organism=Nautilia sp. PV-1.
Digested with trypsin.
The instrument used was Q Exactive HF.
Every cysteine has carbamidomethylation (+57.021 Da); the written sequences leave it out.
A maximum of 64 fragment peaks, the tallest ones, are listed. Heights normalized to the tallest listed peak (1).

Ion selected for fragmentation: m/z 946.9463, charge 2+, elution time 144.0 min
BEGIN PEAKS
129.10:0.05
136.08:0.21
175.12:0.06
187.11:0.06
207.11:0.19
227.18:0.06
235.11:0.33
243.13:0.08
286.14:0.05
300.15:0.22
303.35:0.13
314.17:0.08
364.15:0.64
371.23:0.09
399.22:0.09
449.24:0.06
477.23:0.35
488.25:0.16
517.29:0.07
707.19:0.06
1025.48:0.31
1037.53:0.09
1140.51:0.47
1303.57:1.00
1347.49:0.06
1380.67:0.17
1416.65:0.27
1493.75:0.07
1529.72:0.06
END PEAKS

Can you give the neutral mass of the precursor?
Taking the proton mass 1.00728 off the m/z and then multiplying by 2 gives 1891.878 Da.

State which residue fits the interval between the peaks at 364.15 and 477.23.
The peaks are 113.08 apart, matching leucine or isoleucine (L/I) with residue mass 113.08.

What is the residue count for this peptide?
Its length is 15 residues.

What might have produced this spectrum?
YAELIYN(deam)GFWFSPER
Assignment confidence: very high, 99%
Also possible: none close

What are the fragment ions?
1303.57 is y10+, 364.15 is b3+, 1140.51 is y9+, 477.23 is b4+, 235.11 is b2+, 1025.48 is y8+, 1416.65 is y11+, 136.08 is Imm-Y, 207.11 is a2+, 488.25 is y4+, 243.13 is int. EL, 314.17 is int. AEL, 449.24 is a4+, 175.12 is y1+, 227.18 is int. LI

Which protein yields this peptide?
Argininosuccinate synthase (argG, B9LA09, Nautilia profundicola), residues 308 to 322.

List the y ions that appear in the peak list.
y1, y4, y8, y9, y10 and y11.

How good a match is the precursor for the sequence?
The error is 0.0 ppm, given a calculated m/z of 946.9463.